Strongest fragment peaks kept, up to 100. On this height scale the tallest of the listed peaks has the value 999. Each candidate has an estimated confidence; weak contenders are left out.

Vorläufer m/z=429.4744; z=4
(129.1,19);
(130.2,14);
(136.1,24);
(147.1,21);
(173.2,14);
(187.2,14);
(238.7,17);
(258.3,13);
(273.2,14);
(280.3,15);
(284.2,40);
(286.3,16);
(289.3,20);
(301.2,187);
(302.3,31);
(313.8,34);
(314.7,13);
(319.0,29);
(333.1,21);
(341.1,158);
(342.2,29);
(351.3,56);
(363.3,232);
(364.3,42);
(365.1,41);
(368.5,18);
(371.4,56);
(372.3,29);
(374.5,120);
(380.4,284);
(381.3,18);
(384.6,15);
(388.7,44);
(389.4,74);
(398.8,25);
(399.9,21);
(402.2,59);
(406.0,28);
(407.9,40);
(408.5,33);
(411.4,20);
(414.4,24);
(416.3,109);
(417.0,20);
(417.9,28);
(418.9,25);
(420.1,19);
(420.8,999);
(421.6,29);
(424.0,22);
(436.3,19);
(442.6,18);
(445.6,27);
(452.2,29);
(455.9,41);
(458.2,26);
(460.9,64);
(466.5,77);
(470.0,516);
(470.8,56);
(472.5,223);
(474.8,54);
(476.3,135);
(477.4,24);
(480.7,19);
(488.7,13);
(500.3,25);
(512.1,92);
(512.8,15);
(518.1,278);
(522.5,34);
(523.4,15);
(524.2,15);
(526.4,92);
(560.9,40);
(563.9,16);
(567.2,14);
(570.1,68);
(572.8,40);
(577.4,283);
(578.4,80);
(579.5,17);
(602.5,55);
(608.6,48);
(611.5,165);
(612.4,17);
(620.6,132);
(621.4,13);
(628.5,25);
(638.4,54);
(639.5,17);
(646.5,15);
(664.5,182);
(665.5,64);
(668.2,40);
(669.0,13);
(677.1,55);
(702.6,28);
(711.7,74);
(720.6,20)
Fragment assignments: y1 +K (147.1); y3 +SE (363.3); y4 +L (476.3); y5 +T (577.4); y6 +S (664.5); b2 +YH (301.2); b4 +AK (500.3); b8(2+) (470.0); b9(2+) +L (526.4); b11(2+) +ST (620.6); b11-18(2+) (611.5); y7-18(2+) or b10(3+) (380.4); y3 M+1 (364.3); y4 M+1 (477.4); y5 M+1 (578.4); y6 M+1 (665.5)
Ranked matches:
* YHAKATEHLSTLSEK [0.99]
Mods: none
Theoretical neutral mass: 1713.8686 Da
Error: -0.1 ppm
Intensity explained: 36%
Protein match: Apolipoprotein A-I (APOA1, P02647)
Taxon: Homo sapiens
Neutral mass: 1713.868 Da
Specificity: one end was not made by the enzyme
Residues the ladder does not order: Y1-H2, A3-K4, A5-H8, S13-E14

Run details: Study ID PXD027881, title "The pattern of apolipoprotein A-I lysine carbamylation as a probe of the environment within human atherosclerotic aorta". Sample origin: Homo sapiens. Proteolysis: Glu-C. Instrument = Orbitrap Fusion Lumos; fragmentation = CID. Fragment masses are of low resolution, good to about 0.5 m/z.